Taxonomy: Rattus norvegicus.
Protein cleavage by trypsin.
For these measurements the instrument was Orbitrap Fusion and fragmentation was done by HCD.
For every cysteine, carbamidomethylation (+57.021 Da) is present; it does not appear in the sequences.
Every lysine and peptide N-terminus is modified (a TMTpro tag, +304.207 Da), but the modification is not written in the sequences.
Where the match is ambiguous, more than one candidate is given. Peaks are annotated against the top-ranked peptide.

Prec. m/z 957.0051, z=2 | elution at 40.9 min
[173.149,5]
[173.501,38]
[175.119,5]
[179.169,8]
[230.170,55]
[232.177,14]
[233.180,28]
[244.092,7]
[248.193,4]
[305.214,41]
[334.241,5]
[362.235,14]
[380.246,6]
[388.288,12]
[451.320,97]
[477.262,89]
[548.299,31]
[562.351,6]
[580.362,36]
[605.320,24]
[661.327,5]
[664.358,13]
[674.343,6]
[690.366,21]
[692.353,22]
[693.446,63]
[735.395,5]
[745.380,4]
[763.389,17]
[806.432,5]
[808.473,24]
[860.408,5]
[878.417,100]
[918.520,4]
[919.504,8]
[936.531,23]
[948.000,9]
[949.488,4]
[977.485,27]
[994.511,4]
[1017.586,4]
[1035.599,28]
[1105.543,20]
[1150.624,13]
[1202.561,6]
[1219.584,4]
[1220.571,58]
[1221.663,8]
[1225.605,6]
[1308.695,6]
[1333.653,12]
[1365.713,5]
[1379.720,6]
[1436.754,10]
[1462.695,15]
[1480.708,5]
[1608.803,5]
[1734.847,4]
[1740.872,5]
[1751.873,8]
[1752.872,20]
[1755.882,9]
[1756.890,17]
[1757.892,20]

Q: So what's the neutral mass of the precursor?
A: 1911.996 Da, the result of (m/z minus 1.00728) times 2.

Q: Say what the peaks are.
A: y1 +K (451.320) | y2 +E (580.362) | y3 +L (693.446) | y4 +D (808.473) | y5 +Q (936.531) | y6 +V (1035.599) | y7 +D (1150.624) | y8 +A (1221.663) | y9 +S (1308.695) | y10 +G (1365.713) | y11 +A (1436.754) | b1 +G (362.235) | b2 +D (477.262) | b3 +A (548.299) | b4 +G (605.320) | b5 +S (692.353) | b6 +A (763.389) | b7 +D (878.417) | b8 +V (977.485) | b9 +Q (1105.543) | b10 +D (1220.571) | b11 +L (1333.653) | b12 +E (1462.695) | y2-H2O (562.351) | y5-H2O (918.520) | y5-NH3 (919.504) | y6-H2O (1017.586) | b5-H2O (674.343) | b6-H2O (745.380) | b7-H2O (860.408) | b10-H2O (1202.561) | a1 (334.241) | a5 (664.358) | a6 (735.395) | a8 (949.488) | precursor-H2O^2+ (948.000) | int(QD) (244.092) | whole tag (305.214)

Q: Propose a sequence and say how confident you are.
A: GDAGSADVQDLEK
Chance of being right: 0.99

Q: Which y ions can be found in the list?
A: y1, y2, y3, y4, y5, y6, y7, y8, y9, y10 and y11.

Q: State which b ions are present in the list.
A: b1, b2, b3, b4, b5, b6, b7, b8, b9, b10, b11 and b12.

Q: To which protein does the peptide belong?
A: Signal recognition particle receptor subunit beta (Srprb, Q4FZX7), residues 251 to 263; number of other genes with the same peptide: 1.